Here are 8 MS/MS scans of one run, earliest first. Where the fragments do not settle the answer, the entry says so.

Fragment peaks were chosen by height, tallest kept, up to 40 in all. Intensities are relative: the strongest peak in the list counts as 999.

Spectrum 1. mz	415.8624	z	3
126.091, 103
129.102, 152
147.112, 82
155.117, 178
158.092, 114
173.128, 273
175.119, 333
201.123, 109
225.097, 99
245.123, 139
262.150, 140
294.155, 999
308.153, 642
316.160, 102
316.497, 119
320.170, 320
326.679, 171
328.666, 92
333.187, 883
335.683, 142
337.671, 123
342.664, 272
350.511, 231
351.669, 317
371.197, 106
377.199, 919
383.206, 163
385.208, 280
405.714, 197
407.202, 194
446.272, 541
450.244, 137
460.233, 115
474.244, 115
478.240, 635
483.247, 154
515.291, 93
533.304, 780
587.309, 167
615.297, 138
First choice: SLHS[+79.9663]AHSLASR (good, 90%) or S[+79.9663]LHSAHSLASR (speculative, 5%)
Share of listed intensity explained: 62%
Peak annotations for the first candidate:
- 175.12: y1
- 262.15: y2
- 333.19: y3
- 446.27: y4
- 533.30: y5
- 335.68: y6^2+
- 371.20: y7^2+
- 201.12: b2
- 158.09: y1-17
- 245.12: y2-17
- 316.16: y3-17
- 515.29: y5-18
- 326.68: y6-18^2+
- 405.71: y8-98^2+
- 474.24: y9-98^2+
- 320.17: b3-18
- 407.20: b4-98
- 478.24: b5-98
- 615.30: b6-98
- 308.15: b6-98^2+
- 351.67: b7-98^2+
- 173.13: a2
- 383.21: precursor-98^3+
- 225.10: HS internal

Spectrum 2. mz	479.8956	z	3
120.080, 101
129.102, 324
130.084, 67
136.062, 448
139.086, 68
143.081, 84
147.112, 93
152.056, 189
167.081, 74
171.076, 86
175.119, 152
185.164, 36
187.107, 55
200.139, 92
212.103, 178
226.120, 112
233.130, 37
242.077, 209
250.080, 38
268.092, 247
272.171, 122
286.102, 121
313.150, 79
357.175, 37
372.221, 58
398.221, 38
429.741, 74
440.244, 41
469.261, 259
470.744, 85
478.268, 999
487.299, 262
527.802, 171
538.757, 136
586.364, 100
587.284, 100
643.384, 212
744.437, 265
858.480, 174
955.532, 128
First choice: S[+79.9663]TDVPNTGVSKPR (tentative, 60%) or ST[+79.9663]DVPNTGVSKPR (tentative, 40%)
Peak annotations for the first candidate:
- 175.12: y1
- 272.17: y2
- 487.30: y4
- 586.36: y5
- 643.38: y6
- 744.44: y7
- 858.48: y8
- 429.74: y8^2+
- 955.53: y9
- 478.27: y9^2+
- 527.80: y10^2+
- 469.26: y9-18^2+
- 171.08: b2-98
- 286.10: b3-98
- 187.11: VS internal
- 212.10: PN internal
- 313.15: PNT internal
- 372.22: GVSK internal

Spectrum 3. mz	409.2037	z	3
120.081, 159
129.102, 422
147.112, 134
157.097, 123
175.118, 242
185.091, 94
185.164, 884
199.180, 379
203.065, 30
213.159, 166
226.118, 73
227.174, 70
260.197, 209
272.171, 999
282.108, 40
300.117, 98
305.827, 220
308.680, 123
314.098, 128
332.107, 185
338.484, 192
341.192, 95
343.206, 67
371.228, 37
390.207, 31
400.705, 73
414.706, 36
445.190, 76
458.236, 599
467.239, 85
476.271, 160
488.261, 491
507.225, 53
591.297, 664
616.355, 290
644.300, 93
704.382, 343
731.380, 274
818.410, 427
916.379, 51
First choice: LVPSDKFS[+79.9663]PR (firm, 98%)
Share of listed intensity explained: 60%
Peak annotations:
- 175.12: y1
- 272.17: y2
- 507.23: y8^2+
- 338.48: y8^3+
- 213.16: b2
- 341.19: y3-98
- 488.26: y4-98
- 616.36: y5-98
- 308.68: y5-98^2+
- 731.38: y6-98
- 818.41: y7-98
- 458.24: y8-98^2+
- 185.16: a2
- 157.10: PS-28 internal
- 185.09: PS internal
- 203.07: SD internal
- 282.11: PSD-18 internal
- 300.12: PSD internal
- 120.08: imm(F)

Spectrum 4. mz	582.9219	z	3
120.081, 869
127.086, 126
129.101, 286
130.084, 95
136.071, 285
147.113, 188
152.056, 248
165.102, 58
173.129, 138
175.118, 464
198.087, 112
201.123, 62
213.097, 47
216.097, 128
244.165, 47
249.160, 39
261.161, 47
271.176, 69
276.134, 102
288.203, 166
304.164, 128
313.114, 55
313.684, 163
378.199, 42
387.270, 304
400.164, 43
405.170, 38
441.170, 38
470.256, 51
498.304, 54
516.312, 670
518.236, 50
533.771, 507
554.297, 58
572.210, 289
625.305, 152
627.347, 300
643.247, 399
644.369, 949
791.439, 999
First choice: AMS[+79.9663]QDGASQFQEVIR (good, 95%) or AMSQDGAS[+79.9663]QFQEVIR (speculative, 5%)
Share of listed intensity explained: 71%
Peak annotations for the first candidate:
- 175.12: y1
- 288.20: y2
- 387.27: y3
- 516.31: y4
- 644.37: y5
- 791.44: y6
- 625.31: y11^2+
- 271.18: y2-17
- 498.30: y4-18
- 627.35: y5-17
- 313.68: y5-18^2+
- 400.16: b4-98
- 572.21: b6-98
- 643.25: b7-98
- 198.09: SQ-18 internal
- 216.10: SQ internal
- 276.13: QF internal
- 470.26: QEVI internal
- 120.08: imm(F)

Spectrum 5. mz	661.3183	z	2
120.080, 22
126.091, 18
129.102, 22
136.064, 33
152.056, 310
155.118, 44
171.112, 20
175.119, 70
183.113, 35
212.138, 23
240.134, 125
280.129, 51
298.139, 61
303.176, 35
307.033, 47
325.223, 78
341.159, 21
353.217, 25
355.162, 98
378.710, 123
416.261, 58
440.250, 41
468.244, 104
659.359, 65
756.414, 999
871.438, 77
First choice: LGS[+79.9663]LDPGWLQR (firm, 99%)
Share of listed intensity explained: 66%
Peak annotations:
- 175.12: y1
- 303.18: y2
- 416.26: y3
- 659.36: y5
- 756.41: y6
- 378.71: y6^2+
- 871.44: y7
- 171.11: b2
- 240.13: b3-98
- 353.22: b4-98
- 468.24: b5-98
- 341.16: PGW internal

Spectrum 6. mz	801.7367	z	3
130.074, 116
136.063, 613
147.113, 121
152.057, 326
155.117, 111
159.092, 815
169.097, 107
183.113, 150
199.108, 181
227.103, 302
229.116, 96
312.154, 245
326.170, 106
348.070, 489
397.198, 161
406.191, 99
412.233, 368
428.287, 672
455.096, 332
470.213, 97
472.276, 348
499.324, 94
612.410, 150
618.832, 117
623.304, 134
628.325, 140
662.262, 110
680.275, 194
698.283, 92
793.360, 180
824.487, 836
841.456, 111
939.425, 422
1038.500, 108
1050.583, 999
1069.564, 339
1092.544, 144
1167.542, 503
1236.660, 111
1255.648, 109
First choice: RSS[+79.9663]VSTIQVEWPEPDLAPAIK (tentative, 55%) or RS[+79.9663]SVSTIQVEWPEPDLAPAIK (tentative, 40%)
Peak annotations for the first candidate:
- 147.11: y1
- 428.29: y4
- 499.32: y5
- 612.41: y6
- 824.49: y8
- 1050.58: y10
- 1236.66: y11
- 618.83: y11^2+
- 698.28: b6
- 406.19: b7^2+
- 939.43: b8
- 470.21: b8^2+
- 1038.50: b9
- 1167.54: b10
- 412.23: b4-98
- 680.28: b6-18
- 793.36: b7-18
- 841.46: b8-98
- 1069.56: b10-98
- 1255.65: b11-98
- 628.33: b11-98^2+
- 169.10: AP internal
- 199.11: PE-28 internal
- 227.10: PE internal
- 229.12: VE internal
- 326.17: PDL internal
- 623.30: PEPDLA internal
- 159.09: imm(W)

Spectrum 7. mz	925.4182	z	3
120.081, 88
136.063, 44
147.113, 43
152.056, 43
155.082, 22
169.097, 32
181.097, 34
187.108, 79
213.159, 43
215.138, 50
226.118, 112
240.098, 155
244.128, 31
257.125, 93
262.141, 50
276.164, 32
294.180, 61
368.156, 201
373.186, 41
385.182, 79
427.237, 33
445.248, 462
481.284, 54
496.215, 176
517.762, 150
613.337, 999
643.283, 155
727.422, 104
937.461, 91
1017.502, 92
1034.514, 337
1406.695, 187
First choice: [-17.0265]-QQQQFSS[+79.9663]LDDKPQFPGASAEFIDK (tentative, 60%) or [-17.0265]-QQQQFS[+79.9663]SLDDKPQFPGASAEFIDK (speculative, 30%)
Peak annotations for the first candidate:
- 147.11: y1
- 262.14: y2
- 937.46: y9
- 1034.51: y10
- 517.76: y10^2+
- 1406.70: y13
- 240.10: b2
- 368.16: b3
- 496.22: b4
- 643.28: b5
- 244.13: y2-18
- 155.08: PG internal
- 226.12: PQ internal
- 257.13: QQ internal
- 373.19: PQF internal
- 385.18: QQQ internal
- 120.08: imm(F)

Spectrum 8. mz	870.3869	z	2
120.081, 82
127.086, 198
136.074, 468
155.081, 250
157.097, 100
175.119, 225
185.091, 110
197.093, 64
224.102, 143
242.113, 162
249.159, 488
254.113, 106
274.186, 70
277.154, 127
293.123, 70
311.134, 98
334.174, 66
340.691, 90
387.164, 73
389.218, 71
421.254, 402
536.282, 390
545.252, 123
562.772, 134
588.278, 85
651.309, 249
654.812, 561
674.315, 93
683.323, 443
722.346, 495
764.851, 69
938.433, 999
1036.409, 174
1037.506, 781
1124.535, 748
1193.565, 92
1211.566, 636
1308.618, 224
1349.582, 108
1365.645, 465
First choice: LYGPSSVS[+79.9663]FADDFVR (firm, 99%)
Share of listed intensity explained: 90%
Peak annotations:
- 175.12: y1
- 274.19: y2
- 421.25: y3
- 536.28: y4
- 651.31: y5
- 722.35: y6
- 1036.41: y8
- 277.15: b2
- 334.17: b3
- 938.43: y8-98
- 1037.51: y9-98
- 1124.54: y10-98
- 562.77: y10-98^2+
- 1211.57: y11-98
- 1308.62: y12-98
- 654.81: y12-98^2+
- 1365.65: y13-98
- 683.32: y13-98^2+
- 764.85: y14-98^2+
- 249.16: a2
- 127.09: GP-28 internal
- 155.08: GP internal
- 157.10: PS-28 internal
- 185.09: PS internal
- 224.10: GPS-18 internal
- 242.11: GPS internal
- 120.08: imm(F)
- 136.07: imm(Y)

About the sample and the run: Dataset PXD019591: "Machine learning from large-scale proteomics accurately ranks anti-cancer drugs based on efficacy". Organism: Homo sapiens. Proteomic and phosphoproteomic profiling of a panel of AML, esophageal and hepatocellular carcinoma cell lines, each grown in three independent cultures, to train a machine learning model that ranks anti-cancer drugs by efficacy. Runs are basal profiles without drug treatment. Conditions of this sample: material: cancer cell line. Cleaved with trypsin. Spectra were acquired on Q Exactive Plus.